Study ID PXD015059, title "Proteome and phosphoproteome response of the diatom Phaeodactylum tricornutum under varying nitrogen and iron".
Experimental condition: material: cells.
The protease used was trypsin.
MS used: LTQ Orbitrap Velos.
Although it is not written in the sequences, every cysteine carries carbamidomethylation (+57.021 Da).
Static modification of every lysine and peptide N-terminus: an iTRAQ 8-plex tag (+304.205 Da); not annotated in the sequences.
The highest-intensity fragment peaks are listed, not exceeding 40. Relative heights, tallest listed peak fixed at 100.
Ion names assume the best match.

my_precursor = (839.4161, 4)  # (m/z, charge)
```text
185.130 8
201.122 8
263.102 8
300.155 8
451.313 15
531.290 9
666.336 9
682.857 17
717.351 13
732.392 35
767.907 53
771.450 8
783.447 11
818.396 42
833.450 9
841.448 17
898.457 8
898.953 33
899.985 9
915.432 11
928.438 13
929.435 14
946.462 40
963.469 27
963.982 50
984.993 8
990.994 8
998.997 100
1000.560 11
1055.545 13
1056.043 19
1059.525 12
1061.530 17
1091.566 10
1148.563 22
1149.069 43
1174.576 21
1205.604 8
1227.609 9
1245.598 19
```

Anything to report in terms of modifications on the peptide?
No, none to report.

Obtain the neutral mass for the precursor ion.
Taking the proton mass 1.00728 off the m/z and then multiplying by 4 gives 3353.635 Da.

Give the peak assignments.
531.290 = y4 | 717.351 = y6 +DA | 818.396 = y7 +T | 946.462 = y8 +Q | 1059.525 = y9 +I | 1174.576 = y10 +D | 1245.598 = y11 +A | 682.857 = b9++ | 732.392 = b10++ +V | 767.907 = b11++ +A | 841.448 = b12++ +F | 898.953 = b13++ +D | 963.469 = b14++ +E | 998.997 = b15++ +A | 1055.545 = b16++ +L | 1148.563 = b18++ +AD | 928.438 = y8-H2O | 929.435 = y8-NH3 | 1227.609 = y11-H2O | 185.130 = internal-AL | 263.102 = internal-FD | 300.155 = internal-LAD | 1056.043 = b16++ isotope | 1149.069 = b18++ isotope

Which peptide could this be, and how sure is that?
EIFRGDIDNVAFDEALADIQTDADQIR
Assignment confidence: confident, 99%
Not ruled out: none

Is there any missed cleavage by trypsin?
Cleavage was missed after R4, for a total of 1.

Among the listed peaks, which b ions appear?
b9, b10, b11, b12, b13, b14, b15, b16 and b18.

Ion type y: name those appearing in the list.
y4, y6, y7, y8, y9, y10 and y11.